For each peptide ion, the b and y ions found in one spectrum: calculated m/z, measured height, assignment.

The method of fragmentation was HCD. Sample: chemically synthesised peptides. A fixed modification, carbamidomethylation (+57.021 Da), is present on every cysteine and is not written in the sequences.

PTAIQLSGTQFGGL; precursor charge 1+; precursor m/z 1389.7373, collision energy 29
189.123   20 "y2", 199.108   50 "b2", 246.145   30 "y3", 270.145   300 "b3", 383.229   460 "b4", 393.213   120 "y4", 511.287   890 "b5", 521.272   120 "y5"
622.320   70 "y6", 624.372   1000 "b6", 679.341   100 "y7", 711.404   490 "b7", 766.373   300 "y8", 768.425   180 "b8", 869.473   350 "b9", 879.457   400 "y9"
997.531   550 "b10", 1007.516   300 "y10", 1120.600   90 "y11", 1144.600   490 "b11", 1191.637   20 "y12", 1201.621   140 "b12", 1258.643   140 "b13"

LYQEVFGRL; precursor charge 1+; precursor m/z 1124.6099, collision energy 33
277.155   30 "b2", 345.224   40 "y3", 405.213   110 "b3", 492.293   30 "y4", 534.256   170 "b4", 591.361   130 "y5", 633.324   40 "b5", 848.462   30 "y7"
993.515   80 "b8", 1011.526   1000 "y8"

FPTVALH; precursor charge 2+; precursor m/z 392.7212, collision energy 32
156.077   1000 "y1", 245.128   60 "b2", 269.161   240 "y2", 319.187   370 "y6^2", 340.198   220 "y3", 439.266   220 "y4", 540.314   400 "y5", 637.367   70 "y6"